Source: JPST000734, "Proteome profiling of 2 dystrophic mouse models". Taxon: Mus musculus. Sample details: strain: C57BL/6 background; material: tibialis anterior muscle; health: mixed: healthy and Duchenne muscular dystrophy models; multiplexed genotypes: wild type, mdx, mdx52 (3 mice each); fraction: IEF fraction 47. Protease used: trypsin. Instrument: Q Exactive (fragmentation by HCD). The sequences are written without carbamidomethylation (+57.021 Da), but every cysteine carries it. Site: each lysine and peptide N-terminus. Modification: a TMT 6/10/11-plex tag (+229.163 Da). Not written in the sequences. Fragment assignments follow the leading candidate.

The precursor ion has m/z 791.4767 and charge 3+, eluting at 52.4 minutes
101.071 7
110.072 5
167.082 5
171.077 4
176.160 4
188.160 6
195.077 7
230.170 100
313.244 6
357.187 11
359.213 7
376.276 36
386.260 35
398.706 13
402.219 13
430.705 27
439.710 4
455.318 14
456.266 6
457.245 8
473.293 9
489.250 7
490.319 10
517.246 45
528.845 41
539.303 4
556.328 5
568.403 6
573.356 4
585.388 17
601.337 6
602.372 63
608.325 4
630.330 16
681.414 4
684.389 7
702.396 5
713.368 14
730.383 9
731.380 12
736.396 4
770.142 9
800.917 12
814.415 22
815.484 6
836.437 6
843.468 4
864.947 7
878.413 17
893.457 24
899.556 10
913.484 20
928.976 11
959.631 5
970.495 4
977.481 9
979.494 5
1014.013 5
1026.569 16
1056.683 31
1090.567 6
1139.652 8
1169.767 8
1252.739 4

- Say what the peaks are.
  {"whole tag": 230.17, "y1": 376.28, "b2": 402.22, "a3": 489.25, "b3": 517.25, "y5^2+": 528.85, "int(LPK)": 568.40, "y6^2+": 585.39, "y3": 602.37, "b4": 630.33, "int(PKPE)": 681.41, "b5-H2O": 713.37, "b5": 731.38, "prec-CH4SO^3+": 770.14, "b6-CH4SO": 814.42, "b6": 878.41, "b7-CH4SO": 913.48, "y4": 959.63, "b7": 977.48, "b8-CH4SO": 1026.57, "y5": 1056.68, "b8": 1090.57, "b9-CH4SO": 1139.65, "y6": 1169.77, "b10-CH4SO": 1252.74}

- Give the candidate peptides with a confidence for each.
  GDDITM[+15.9949]VLILPKPEK (0.99)

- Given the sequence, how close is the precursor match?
  Expected m/z 791.4741; deviation +3.3 ppm.

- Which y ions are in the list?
  y1, y3, y4, y5 and y6.

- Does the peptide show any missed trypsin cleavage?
  Zero missed sites.

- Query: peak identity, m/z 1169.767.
  m/z 1169.767 corresponds to y6, i.e. the last 6 residues (LPKPEK), charge 1+.